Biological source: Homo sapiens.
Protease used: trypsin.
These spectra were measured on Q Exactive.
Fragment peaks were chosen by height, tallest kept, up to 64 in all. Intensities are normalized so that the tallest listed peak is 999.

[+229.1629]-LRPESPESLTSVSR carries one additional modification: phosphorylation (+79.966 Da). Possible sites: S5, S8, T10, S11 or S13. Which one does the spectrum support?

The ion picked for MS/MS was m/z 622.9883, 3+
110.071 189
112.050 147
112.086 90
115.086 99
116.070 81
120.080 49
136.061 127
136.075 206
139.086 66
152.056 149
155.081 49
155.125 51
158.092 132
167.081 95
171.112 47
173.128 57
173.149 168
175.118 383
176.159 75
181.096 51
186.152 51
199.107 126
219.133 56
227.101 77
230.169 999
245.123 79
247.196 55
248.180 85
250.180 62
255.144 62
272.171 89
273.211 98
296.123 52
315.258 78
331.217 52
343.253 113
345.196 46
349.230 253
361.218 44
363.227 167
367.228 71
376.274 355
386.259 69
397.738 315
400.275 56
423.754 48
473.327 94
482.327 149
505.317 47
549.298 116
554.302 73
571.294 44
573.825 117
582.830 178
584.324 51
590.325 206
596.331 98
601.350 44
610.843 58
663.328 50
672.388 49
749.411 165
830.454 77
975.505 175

The site is S5, that is, [+229.1629]-LRPES[+79.9663]PESLTSVSR. The assignment to S5 agrees with y7 at 749.411 and y9 at 975.505, while the assignment to S8 does not. Checked against y5 at 549.298, y7 at 749.411 and y9 at 975.505: S5 fits, no fit for T10. The signal assigned to y5 at 549.298, y7 at 749.411 and y9 at 975.505 is compatible with S5 and not with S11.

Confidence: 99%
Fragment assignments:
ion	m/z
imm(R-17)	112.086
y1-17	158.092
y1	175.118
tag ion	230.169
y2-17	245.123
b2^2	250.180
a1	315.258
b1	343.253
y3	361.218
b4^2	363.227
b5-98^2	397.738
b2-17	482.327
y5	549.298
b8-98^2	554.302
precursor-98^3	590.325
b9-98^2	610.843
y7	749.411
y9	975.505